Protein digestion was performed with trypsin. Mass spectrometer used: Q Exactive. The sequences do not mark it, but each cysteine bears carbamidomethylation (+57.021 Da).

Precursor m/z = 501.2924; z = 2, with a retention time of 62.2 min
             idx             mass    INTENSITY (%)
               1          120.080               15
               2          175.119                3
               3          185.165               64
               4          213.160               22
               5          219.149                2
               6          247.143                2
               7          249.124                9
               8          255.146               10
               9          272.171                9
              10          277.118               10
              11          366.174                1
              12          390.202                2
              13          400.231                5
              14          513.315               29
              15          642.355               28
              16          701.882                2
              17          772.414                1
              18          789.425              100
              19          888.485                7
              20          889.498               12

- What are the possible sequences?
  IVFELQPR, 99%

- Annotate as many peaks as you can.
  y6+ = 789.43 | a2+ = 185.17 | y4+ = 513.32 | y5+ = 642.36 | b2+ = 213.16 | F immonium = 120.08 | FE internal = 277.12 | y2-NH3+ = 255.15 | FE-CO internal = 249.12 | y2+ = 272.17 | y7+ = 888.49 | y3+ = 400.23 | y1+ = 175.12 | FEL internal = 390.20 | VF-CO internal = 219.15 | VF internal = 247.14

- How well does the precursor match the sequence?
  Calculated m/z: 501.2926; error: -0.3 ppm.

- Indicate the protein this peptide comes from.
  Male fertility factor kl5 (kl-5, Q5LJN5), residues 4270 to 4277.